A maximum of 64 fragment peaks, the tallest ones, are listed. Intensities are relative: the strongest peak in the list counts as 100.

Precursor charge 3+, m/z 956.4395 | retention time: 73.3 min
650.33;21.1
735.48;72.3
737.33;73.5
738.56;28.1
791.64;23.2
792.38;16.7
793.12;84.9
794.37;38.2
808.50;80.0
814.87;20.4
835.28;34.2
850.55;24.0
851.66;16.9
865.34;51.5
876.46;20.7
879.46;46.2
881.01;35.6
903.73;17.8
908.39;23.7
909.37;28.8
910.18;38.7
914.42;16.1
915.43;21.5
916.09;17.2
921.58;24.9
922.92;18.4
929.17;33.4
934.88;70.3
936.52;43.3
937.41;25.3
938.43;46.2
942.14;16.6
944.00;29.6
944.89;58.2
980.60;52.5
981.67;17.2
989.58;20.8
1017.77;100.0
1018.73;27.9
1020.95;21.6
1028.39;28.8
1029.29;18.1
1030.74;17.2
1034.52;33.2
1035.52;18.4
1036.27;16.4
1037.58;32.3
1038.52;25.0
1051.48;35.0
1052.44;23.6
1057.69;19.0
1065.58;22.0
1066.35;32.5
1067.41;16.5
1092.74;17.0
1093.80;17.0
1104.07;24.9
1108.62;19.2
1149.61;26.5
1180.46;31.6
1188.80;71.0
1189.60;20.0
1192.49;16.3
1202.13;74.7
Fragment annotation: 650.33 y6 | 737.33 y7 | 808.50 y8 | 835.28 b13++ | 879.46 y9 | 944.89 b15++ | 980.60 y10 | 981.67 y10 isotope | 1030.74 b17++ | 1051.48 y11 | 1052.44 y11 isotope | 1066.35 b18++
Ranking: {"EK[+58.0055]LC[+57.0215]YVALDFENEM[+15.9949]ATAASSSSLEK": "very weak, 30%"}

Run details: Derived from Mus musculus. The peptides come from proteins digested with trypsin. Instrument and fragmentation method: LTQ Orbitrap Elite, CID. MS2 resolution: low (0.5 m/z tolerance).